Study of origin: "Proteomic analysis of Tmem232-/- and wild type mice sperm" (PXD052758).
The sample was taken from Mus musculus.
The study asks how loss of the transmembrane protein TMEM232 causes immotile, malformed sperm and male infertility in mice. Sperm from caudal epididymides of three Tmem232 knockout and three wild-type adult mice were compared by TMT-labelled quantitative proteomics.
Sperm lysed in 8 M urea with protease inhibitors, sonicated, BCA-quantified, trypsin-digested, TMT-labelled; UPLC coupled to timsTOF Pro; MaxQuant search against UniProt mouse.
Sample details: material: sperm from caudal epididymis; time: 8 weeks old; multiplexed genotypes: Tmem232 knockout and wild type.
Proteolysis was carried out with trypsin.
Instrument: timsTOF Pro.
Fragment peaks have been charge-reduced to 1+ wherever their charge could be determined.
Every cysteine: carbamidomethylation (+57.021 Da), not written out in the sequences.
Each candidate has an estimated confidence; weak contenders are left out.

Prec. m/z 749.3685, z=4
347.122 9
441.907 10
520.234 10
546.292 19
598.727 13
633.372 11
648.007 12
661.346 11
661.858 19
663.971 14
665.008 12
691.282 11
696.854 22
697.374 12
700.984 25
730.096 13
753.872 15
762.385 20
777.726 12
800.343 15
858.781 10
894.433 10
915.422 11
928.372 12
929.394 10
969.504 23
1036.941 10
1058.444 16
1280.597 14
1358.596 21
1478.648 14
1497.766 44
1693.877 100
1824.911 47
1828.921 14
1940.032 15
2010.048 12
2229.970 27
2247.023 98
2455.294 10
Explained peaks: y11(2+) at 661.346, y13(2+) +MA at 762.385, y14(3+) +L at 546.292, y15 +G at 1693.877, y16 +M at 1824.911, y17(2+) +L at 969.504, b7 at 800.343, b12 at 1358.596, y13-17(2+) at 753.872, b9-18(2+) at 520.234
Matches:
* SQVHSTCWALMGLMAVRHPDITAQER [90%]
Modified residues: only the fixed ones
Error: +0.9 ppm
Explained intensity: 35%
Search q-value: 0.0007
Source protein: Lanosterol synthase (Lss, Q8BLN5)
Organism: Mus musculus
Order not shown by the fragments: S1-C7, W8-A9, M14-A15, V16-R26